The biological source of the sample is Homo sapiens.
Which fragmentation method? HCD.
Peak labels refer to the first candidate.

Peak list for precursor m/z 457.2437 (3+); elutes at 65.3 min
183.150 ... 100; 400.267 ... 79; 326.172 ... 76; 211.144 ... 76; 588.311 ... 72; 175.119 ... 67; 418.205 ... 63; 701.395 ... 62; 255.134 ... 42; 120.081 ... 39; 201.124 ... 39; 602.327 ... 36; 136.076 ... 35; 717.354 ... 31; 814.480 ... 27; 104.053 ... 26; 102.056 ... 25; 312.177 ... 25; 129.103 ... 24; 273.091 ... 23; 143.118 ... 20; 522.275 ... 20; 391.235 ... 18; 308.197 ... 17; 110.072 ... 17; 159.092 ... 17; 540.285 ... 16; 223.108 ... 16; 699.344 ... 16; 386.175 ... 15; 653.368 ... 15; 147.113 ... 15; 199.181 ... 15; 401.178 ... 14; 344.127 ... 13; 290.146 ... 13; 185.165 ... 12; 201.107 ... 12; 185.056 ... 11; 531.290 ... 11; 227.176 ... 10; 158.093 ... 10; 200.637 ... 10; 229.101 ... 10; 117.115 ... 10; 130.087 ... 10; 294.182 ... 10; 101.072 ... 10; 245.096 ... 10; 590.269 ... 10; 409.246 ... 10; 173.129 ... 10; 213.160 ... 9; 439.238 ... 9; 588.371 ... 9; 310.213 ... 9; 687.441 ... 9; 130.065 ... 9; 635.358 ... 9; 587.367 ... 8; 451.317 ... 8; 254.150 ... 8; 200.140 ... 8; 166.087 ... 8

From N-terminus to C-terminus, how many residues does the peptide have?
The peptide has 12 residues.

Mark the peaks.
y1 (175.119); y2 (290.146); y3 (418.205); y4 (531.290); y5 (588.311); y6 (717.354); b2 (229.101); b4 (439.238); b5 (540.285); b6 (653.368); y1-NH3 (158.093); y3-NH3 (401.178); y6-H2O (699.344); b5-H2O (522.275); b6-H2O (635.358); a2 (201.107); int. PPL (308.197); int. PPLT (409.246); immonium Q (101.072); immonium E (102.056); immonium M (104.053)

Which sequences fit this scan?
MPPLTLEGIQDR - 0.99